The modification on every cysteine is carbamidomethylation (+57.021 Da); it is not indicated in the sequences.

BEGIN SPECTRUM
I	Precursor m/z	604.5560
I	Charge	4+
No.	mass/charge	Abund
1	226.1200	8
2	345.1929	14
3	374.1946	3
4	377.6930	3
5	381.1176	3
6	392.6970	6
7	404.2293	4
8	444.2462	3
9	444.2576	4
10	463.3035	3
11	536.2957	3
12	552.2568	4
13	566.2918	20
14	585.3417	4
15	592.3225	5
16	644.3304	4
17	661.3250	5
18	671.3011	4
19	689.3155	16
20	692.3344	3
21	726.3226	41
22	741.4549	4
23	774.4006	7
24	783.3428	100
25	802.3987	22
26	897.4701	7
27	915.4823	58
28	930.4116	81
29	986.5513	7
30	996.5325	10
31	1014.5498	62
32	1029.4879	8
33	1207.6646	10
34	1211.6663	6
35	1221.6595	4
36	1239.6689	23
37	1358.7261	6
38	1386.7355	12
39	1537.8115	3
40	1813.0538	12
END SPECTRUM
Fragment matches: 566.2918 = y(4) | 726.3226 = y(5) +C | 783.3428 = y(6) +G | 930.4116 = y(7) +F | 1029.4879 = y(8) +V | 552.2568 = b(4) | 689.3155 = b(5) +H | 802.3987 = b(6) +I | 915.4823 = b(7) +L | 1014.5498 = b(8) +V | 1239.6689 = b(11) +PAG | 1386.7355 = b(12) +F | 692.3344 = y(12)-H2O++ | 671.3011 = b(5)-H2O | 392.6970 = b(6)-H2O++ | 897.4701 = b(7)-H2O | 996.5325 = b(8)-H2O | 1221.6595 = b(11)-H2O | 774.4006 = a(6) | 986.5513 = a(8) | 1211.6663 = a(11) | 226.1200 = internal PAG | 463.3035 = internal VHIL | 536.2957 = internal WVHI
Putative peptide: EHWVHILVPAGFVFGCYLDR (high, 99%)
Mods: only the fixed ones
Calculated monoisotopic mass: 2414.1994 Da
Precursor mass error: -1.9 ppm
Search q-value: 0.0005
Protein: NADH dehydrogenase [ubiquinone] 1 beta subcomplex subunit 1 (Ndufb1, P0DN34)
Location: 9-28
Species: Mus musculus
Stretches of unproven order: E1-V4, P9-G11, Y17-R20

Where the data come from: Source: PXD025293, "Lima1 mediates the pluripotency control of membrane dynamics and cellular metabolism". Sample species: Mus musculus. Recorded for this sample: treatment: proximity-dependent biotinylation of Lima1 interactors; extract: anti-biotin antibody enrichment of biotinylated peptides. The digestion used trypsin. Acquired on timsTOF Pro. Note that fragments of known charge are reported as if singly charged.